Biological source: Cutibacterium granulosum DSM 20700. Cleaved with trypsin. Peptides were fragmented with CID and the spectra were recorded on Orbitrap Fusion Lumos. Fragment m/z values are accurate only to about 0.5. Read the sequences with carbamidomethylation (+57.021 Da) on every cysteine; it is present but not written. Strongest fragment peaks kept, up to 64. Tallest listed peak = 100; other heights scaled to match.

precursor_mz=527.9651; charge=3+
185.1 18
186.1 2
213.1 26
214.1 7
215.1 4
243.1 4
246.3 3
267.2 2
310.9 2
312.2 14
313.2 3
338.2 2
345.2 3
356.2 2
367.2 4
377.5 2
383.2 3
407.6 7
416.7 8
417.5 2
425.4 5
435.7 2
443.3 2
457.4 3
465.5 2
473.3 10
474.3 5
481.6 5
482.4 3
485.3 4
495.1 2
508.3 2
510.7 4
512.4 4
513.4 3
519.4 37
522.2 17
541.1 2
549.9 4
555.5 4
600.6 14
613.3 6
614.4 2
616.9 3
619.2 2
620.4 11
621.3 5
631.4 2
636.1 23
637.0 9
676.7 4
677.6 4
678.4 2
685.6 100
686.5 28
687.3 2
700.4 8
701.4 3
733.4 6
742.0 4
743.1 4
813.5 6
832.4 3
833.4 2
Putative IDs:
1) VLVATEVGM(ox)LHQLR	0.99
Formula: C69H120N20O20S; Mass error: +1.7 ppm; Backbone bonds with an ion: 8 of 13; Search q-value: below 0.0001; Stretches of unproven order: M9-R14
Labelled peaks: 185.1 is a2 | 213.1 is b2 | 312.2 is b3 | 383.2 is b4 | 435.7 is y7++ | 485.3 is y8++ | 522.2 is precursor-H2O+++ | 549.9 is y9++ | 600.6 is y10++ | 613.3 is b6 | 614.4 is b6 isotope | 636.1 is y11++ | 685.6 is y12++ | 742.0 is y13++ | 813.5 is y6